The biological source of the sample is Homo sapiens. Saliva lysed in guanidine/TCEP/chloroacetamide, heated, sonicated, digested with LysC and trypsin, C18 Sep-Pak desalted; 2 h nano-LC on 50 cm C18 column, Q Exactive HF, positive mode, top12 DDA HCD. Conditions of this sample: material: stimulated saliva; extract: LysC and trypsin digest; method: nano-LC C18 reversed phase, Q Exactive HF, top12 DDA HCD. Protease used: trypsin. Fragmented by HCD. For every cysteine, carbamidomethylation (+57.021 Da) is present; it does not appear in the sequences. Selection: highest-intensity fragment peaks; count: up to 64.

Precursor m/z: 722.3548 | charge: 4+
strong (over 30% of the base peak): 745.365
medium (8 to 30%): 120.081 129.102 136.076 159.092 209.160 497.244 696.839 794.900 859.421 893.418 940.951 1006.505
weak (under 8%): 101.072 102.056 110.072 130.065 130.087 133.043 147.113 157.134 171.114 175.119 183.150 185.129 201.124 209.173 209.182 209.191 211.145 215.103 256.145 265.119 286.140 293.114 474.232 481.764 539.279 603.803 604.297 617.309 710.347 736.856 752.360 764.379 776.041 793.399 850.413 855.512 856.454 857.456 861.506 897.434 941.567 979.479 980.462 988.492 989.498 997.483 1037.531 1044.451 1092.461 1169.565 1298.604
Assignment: KQLCSFEIYEVPWEDRMSLVNSR, probability 70% or KQLCSFQ[+0.9840]IYEVPWEDRMSLVNSR, probability 20%
The evidence is split between these peptides.
Measured neutral mass: 2885.390 Da
Interpreted peaks (top candidate): 745.365 [y12²⁺], 136.076 [Imm-Y], 120.081 [Imm-F], 940.951 [y15²⁺], 859.421 [y14²⁺], 794.900 [y13²⁺], 893.418 [b7], 1006.505 [b8], 696.839 [y11²⁺], 497.244 [y12³⁺], 159.092 [Imm-W], 293.114 [YE internal], 539.279 [y9²⁺], 481.764 [y8²⁺], 1298.604 [b10], 175.119 [y1], 102.056 [Imm-E], 764.379 [b6], 265.119 [YE-CO internal], 736.856 [y12-NH3²⁺], 850.413 [y14-H2O²⁺], 201.124 [SL internal], 989.498 [b8-H2O isotope], 101.072 [Imm-Q], 1169.565 [b9], 603.803 [y10²⁺], 133.043 [Imm-C(cam)], 988.492 [b8-H2O], 617.309 [b5]